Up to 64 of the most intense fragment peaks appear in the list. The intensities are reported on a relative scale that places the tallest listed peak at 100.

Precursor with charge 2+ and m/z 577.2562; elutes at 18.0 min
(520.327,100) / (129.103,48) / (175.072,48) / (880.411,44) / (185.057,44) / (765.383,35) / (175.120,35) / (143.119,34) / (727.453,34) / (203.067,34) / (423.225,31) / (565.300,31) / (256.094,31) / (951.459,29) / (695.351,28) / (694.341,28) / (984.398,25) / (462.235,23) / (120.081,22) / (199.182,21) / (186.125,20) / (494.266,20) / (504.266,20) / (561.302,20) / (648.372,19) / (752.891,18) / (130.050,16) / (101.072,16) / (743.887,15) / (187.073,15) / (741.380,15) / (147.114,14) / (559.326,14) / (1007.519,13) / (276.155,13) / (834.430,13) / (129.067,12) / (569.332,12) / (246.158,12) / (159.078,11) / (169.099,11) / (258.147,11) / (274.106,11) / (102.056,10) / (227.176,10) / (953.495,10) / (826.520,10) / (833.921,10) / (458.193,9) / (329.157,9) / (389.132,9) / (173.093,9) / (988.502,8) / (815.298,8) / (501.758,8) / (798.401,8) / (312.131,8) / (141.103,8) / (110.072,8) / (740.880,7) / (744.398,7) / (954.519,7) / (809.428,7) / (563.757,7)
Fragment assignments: E immonium = 102.06 | F immonium = 120.08 | y1-H2O+ = 129.10 | y1+ = 147.11 | a2+ = 175.07 | b2-H2O+ = 185.06 | b2+ = 203.07 | b3-H2O+ = 256.09 | y2-H2O+ = 258.15 | b3+ = 274.11 | y2+ = 276.16 | b4+ = 389.13 | y3+ = 423.23 | y4+ = 494.27 | y5+ = 565.30 | y6+ = 694.34 | y7+ = 765.38 | y8+ = 880.41 | y9+ = 951.46
Plausible peptides:
#1 DSADAEAAFEK (secure, 99%)
Modified residues: none
Calculated monoisotopic mass: 1152.4935 Da
Mass error: +3.8 ppm
Matched intensity: 41%
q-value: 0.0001
Precursor neutral mass: 1152.498 Da
Order not fixed by the main ion series: D1-S2

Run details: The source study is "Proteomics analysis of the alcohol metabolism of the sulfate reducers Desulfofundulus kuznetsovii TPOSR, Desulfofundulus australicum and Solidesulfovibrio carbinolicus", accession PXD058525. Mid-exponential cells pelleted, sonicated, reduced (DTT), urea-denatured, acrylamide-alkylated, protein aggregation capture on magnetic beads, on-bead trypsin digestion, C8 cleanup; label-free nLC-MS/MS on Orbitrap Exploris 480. Digestion enzyme: trypsin. Instrument: Orbitrap Exploris 480; fragmentation: HCD.